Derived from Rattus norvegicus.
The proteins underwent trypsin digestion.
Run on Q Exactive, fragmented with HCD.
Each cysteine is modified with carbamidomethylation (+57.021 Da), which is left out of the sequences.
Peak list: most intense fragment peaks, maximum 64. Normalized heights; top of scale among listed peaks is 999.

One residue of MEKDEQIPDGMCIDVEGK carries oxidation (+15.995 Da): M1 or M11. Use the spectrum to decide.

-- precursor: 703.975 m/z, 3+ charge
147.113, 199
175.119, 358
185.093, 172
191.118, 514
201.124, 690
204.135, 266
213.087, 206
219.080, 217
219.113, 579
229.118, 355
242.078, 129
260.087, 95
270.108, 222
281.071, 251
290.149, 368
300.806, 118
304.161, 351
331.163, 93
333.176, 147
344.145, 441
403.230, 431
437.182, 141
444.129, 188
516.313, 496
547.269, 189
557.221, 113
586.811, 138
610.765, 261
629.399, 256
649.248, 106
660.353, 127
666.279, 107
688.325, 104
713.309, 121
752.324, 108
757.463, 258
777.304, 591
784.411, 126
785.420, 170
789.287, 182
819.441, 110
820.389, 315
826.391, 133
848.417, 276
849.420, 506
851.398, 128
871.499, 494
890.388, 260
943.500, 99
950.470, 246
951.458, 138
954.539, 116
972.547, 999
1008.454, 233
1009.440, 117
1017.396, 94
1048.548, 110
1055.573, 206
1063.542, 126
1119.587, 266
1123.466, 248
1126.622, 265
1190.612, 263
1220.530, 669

The site of modification is M1; the peptide is M[Oxidation]EKDEQIPDGMCIDVEGK. Take y11^2 at 610.765, b6 at 777.304 and y11 at 1220.530: this evidence fits M1 and not M11.

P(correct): 99%
Fragment ions: 147.113 [y1], 204.135 [y2], 333.176 [y3], 547.269 [y5], 660.353 [y6], 820.389 [y7], 1008.454 [y9], 1123.466 [y10], 1220.530 [y11], 610.765 [y11^2], 649.248 [b5], 777.304 [b6], 890.388 [b7], 213.087 [b2-64], 713.309 [b6-64], 826.391 [b7-64], 437.182 [b7-17^2], 270.108 [int PDG], 344.145 [int DVE]
Likely co-fragmented peptide: AFAM[Oxidation]TNQILVER [z=2] - 175.119 [y1], 219.113 [b2], 290.149 [b3], 304.161 [y2], 403.230 [y3], 516.313 [y4], 629.399 [y5], 871.499 [y7], 972.547 [y8], 1119.587 [y9], 1190.612 [y10]